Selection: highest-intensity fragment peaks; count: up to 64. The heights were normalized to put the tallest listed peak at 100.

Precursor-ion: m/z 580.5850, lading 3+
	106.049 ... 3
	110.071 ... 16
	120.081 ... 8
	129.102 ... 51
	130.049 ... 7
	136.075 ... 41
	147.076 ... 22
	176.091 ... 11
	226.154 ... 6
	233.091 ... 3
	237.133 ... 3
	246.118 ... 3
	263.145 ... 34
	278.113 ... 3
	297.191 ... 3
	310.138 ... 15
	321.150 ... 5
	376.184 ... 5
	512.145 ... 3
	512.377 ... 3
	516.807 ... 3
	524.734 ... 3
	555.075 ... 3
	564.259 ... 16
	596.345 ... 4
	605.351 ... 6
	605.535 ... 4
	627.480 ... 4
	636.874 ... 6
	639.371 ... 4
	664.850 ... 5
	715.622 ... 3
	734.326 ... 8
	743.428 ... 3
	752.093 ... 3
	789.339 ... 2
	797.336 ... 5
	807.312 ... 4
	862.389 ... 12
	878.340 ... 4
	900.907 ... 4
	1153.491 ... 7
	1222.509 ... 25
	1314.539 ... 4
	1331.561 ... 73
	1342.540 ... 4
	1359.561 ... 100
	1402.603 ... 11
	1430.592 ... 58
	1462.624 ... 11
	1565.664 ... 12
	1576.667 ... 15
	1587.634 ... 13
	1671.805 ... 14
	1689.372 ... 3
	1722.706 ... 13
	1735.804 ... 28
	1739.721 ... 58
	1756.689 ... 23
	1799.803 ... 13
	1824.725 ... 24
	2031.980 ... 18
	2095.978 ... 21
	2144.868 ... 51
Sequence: YNYRHQADACHAYQ 99%
Elemental formula: C75H102N24O23S | Share of listed intensity explained: 52% | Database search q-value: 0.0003 | Order not fixed by the main ion series: Y3-H5, A9-C10
Fragment ions: H immonium (110.071), y1-NH3 (130.049), Y immonium (136.075), y1 (147.076), b2 (278.113), y2 (310.138), b8^2 (524.734), b5 (734.326), b13^2 (797.336), y7 (807.312), b6 (862.389), y8 (878.340), b10 (1222.509), a11 (1331.561), b11-NH3 (1342.540), b11 (1359.561), a12 (1402.603), b12 (1430.592), y12 (1462.624), y13 (1576.667), precursor (1739.721)

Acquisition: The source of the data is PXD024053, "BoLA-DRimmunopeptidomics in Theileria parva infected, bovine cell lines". Taxon: Bos taurus. Digestion protocol: none (no protease).